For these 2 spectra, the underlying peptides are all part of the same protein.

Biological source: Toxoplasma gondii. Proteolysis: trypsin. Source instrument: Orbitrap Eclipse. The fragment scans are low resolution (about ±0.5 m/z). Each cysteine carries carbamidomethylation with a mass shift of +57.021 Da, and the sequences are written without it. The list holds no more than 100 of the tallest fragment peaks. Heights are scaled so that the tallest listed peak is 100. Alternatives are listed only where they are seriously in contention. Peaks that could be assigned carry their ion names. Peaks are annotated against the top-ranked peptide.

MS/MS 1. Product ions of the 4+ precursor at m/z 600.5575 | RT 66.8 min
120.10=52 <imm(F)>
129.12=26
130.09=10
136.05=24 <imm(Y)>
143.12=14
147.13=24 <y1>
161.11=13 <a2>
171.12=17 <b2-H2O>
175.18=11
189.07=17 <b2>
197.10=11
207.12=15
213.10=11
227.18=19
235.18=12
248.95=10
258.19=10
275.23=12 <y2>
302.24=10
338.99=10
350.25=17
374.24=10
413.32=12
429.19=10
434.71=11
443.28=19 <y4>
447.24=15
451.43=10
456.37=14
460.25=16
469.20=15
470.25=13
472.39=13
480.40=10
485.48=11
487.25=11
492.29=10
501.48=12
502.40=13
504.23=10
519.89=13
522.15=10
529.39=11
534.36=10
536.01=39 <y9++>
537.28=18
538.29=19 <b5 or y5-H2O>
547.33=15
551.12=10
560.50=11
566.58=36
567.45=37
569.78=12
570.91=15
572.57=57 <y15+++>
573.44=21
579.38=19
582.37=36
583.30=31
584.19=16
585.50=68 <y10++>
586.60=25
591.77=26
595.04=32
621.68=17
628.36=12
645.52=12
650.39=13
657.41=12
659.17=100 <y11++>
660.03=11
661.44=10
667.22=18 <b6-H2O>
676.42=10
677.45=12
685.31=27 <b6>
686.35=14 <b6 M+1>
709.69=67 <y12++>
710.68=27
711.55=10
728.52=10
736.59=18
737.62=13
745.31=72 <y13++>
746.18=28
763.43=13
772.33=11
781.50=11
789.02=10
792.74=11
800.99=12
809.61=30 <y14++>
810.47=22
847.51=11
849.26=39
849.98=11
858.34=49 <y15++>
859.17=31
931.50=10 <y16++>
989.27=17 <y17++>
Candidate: TSAYDFPEATFVTRPCLPAKK
How sure: 0.99

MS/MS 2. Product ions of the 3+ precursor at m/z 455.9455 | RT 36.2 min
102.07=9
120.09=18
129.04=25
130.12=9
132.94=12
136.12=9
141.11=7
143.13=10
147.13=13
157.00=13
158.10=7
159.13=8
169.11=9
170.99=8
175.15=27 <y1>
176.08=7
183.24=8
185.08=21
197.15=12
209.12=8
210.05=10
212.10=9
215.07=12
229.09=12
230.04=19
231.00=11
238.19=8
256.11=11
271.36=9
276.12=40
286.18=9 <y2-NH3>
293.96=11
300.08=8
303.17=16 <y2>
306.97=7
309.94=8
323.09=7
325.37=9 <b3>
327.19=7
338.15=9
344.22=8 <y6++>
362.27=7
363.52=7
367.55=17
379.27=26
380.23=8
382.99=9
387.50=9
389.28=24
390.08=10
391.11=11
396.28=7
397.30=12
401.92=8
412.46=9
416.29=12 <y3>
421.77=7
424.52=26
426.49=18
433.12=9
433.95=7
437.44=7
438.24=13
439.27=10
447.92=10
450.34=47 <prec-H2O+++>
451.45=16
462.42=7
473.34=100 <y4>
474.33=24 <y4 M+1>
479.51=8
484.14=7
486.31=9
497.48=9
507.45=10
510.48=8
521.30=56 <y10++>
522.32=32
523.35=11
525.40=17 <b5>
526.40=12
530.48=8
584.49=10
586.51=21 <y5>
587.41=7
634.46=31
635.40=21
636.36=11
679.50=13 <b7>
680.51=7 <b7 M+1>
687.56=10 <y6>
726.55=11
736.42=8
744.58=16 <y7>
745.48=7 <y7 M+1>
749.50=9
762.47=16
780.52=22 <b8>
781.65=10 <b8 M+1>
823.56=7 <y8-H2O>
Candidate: KPVVTPGTLGIQR
How sure: 0.99

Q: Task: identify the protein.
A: Doublecortin domain-containing protein (TGME49_256030, A0A125YHL5).

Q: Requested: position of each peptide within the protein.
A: TSAYDFPEATFVTRPCLPAKK (45-65), KPVVTPGTLGIQR (131-143).

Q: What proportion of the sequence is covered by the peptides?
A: Covered residues: 34/256 (13%).